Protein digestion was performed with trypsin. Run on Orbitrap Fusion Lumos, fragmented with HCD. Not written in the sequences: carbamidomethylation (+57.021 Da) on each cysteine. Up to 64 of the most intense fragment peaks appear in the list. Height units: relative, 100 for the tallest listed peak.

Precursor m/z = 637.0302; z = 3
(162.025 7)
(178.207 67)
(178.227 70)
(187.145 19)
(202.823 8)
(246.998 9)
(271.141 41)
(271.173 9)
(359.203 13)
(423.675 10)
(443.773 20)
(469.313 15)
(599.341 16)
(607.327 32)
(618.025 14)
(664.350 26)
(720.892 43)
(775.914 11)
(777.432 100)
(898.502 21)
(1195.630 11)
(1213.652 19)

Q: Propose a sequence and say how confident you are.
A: LK(gg)LLNPDDLREEIVK, probability 0.99

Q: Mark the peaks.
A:
mz,ion
443.77,y7++
469.31,b3+
599.34,y5-H2O+
607.33,y10++
664.35,y11++
720.89,y12++
775.91,b12++
777.43,y13++
898.50,y14++
1195.63,y10-H2O+
1213.65,y10+

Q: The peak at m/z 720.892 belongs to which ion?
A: That peak, m/z 720.892, is y12++: the last 12 residues (LNPDDLREEIVK), charge 2+.

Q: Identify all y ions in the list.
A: y7, y10, y11, y12, y13 and y14.